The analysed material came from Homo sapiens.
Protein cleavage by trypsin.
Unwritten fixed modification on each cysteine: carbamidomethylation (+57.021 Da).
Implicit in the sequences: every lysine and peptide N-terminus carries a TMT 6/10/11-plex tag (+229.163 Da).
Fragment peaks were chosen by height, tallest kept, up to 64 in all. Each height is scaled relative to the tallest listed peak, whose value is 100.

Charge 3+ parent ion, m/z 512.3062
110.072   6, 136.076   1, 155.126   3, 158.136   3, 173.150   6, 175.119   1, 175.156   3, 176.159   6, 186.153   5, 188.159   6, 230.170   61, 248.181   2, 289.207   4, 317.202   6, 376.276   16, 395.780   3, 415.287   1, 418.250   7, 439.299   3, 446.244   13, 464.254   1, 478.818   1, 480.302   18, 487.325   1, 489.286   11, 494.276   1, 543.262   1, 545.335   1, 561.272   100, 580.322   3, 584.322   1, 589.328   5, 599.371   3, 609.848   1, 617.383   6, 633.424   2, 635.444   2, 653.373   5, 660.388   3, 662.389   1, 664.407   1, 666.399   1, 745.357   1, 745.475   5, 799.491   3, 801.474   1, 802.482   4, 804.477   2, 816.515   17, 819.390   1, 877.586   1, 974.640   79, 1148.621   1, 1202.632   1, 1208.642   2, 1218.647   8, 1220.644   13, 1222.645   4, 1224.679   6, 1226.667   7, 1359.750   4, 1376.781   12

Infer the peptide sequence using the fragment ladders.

The precursor's neutral mass is 1533.897 Da, given m/z 512.3062 and charge 3+.

From a start of water plus a proton (19.018), the y ions read from the C-terminal end:
y1 376.276: +357.258 = K(+229.16)
y(n) 877.586: +501.310 = a stretch that the mass alone does not identify
y(n) 974.640: +97.054 = P
MH+ - last y ion: 560.26 = a stretch that the mass alone does not identify

Here is the b series, read from the N-terminus and starting from a proton (1.007):
b1 317.202: +316.195 = S with the terminal +229.16
b2 446.244: +129.042 = E
b3 561.272: +115.028 = D
b5 745.357: +184.085 = a gap that fits P + S (order open)
Delta mass, final b ion to full peptide (MH+ minus water): 771.54 = a stretch that the mass alone does not identify

The complement of y 877.586 lies 87.03 from b 745.357: S
The complement of y 376.276 lies 414.28 from b 745.357: a gap that fits G + K(+229.16) (order open)

What the steps support is SEDPS<414.28>K; they leave the rest open.

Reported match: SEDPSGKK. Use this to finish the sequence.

GK(tmt) accounts for the 414.28 gap (calc. 414.279).
Whole peptide: calculated 1533.897 Da, measured 1533.897.

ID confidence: near certain
Fragment matches: 230.170 -> cleaved tag; 289.207 -> a1+; 317.202 -> b1+; 376.276 -> y1+; 395.780 -> y3++; 415.287 -> internal GK; 418.250 -> a2+; 439.299 -> y4++; 446.244 -> b2+; 478.818 -> y5-H2O++; 543.262 -> b3-H2O+; 545.335 -> y6++; 561.272 -> b3+; 580.322 -> b7++; 599.371 -> internal PSGK; 745.357 -> b5+; 877.586 -> y4+; 974.640 -> y5+